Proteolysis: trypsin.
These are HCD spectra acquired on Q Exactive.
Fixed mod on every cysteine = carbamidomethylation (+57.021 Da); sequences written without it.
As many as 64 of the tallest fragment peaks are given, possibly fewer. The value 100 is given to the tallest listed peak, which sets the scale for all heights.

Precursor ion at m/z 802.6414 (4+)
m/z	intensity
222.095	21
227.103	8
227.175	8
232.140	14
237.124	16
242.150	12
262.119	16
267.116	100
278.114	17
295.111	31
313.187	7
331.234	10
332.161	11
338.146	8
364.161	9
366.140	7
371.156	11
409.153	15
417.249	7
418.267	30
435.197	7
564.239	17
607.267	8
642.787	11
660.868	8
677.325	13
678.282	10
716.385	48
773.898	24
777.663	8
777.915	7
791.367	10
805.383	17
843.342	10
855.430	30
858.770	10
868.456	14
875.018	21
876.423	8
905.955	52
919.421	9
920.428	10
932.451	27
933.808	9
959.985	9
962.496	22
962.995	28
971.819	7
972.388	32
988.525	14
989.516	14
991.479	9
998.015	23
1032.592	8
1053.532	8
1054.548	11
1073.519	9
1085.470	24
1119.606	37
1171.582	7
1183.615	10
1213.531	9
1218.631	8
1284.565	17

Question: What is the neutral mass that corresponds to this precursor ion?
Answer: 3206.536 Da, which is the difference m/z − 1.00728 multiplied by 4.

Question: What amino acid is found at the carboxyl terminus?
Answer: Residue: lysine (K).

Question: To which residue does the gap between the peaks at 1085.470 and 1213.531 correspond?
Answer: Observed difference: 128.061. Matching residue: glutamine (Q). Residue mass: 128.059.

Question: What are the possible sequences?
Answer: MYNPEHAEIQALTYDGVQDRDLMVSIAK
Reliability: 99%

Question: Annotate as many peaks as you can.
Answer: PE internal (227.103), IQ internal (242.150), a2 (267.116), YN internal (278.114), b2 (295.111), IQA internal (313.187), y3 (331.234), EHA internal (338.146), PEH internal (364.161), b3 (409.153), y4 (418.267), PEHA internal (435.197), PEHAE internal (564.239), b10^2 (607.267), b11^2 (642.787), PEHAEI internal (677.325), y13^2 (716.385), y14^2 (773.898), b7 (843.342), y15^2 (855.430), y16^2 (905.955), y25^3 (933.808), y17^2 (962.496), y17^2 M+1 (962.995), y26^3 (971.819), b8 (972.388), y18^2 (998.015), y9 (1032.592), y19-NH3^2 (1053.532), b9 (1085.470), b10 (1213.531), y22^2 (1218.631), b11 (1284.565)

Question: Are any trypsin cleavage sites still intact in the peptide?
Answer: missed=1; after R20.

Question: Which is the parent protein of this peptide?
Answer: Lysine--tRNA ligase (lysS, B6EMX2), residues 325 to 352.

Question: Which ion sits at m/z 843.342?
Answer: m/z 843.342 is identified as b7, representing the first 7 residues (MYNPEHA), charge 1+.